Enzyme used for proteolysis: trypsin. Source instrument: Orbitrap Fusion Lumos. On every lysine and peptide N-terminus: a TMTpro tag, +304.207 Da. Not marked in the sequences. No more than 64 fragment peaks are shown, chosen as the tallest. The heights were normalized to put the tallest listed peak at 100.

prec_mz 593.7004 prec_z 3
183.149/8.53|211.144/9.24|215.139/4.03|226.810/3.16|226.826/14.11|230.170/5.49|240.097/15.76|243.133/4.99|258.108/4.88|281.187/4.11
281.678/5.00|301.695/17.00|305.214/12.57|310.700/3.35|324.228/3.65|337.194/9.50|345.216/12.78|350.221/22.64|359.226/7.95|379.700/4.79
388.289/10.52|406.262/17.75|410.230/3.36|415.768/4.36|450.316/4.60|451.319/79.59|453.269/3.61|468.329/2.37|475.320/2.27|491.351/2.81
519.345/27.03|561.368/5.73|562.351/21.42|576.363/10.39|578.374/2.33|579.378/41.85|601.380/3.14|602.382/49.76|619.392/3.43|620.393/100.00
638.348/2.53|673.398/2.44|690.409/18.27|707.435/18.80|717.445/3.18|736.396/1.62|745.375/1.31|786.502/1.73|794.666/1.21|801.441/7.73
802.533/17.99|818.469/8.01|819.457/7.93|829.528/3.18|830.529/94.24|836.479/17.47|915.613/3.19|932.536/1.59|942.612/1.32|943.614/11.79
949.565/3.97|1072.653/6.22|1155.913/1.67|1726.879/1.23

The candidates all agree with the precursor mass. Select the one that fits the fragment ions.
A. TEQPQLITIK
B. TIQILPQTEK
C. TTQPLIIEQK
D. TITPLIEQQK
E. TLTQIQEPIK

Answer: D

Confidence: very strong, 99%
Explained peaks: 451.319 y1 | 579.378 y2 | 707.435 y3 | 836.479 y4 | 949.565 y5 | 406.262 b1 | 519.345 b2 | 620.393 b3 | 717.445 b4 | 830.529 b5 | 943.614 b6 | 1072.653 b7 | 561.368 y2-H2O | 562.351 y2-NH3 | 281.678 y2-NH3++ | 690.409 y3-NH3 | 818.469 y4-H2O | 819.457 y4-NH3 | 410.230 y4-NH3++ | 932.536 y5-NH3 | 602.382 b3-H2O | 491.351 a2 | 802.533 a5 | 915.613 a6 | 183.149 int PL-CO | 211.144 int PL | 215.139 int IT | 240.097 int EQ-H2O | 243.133 int IE | 258.108 int EQ | 324.228 int PLI | 453.269 int PLIE | 305.214 tag ion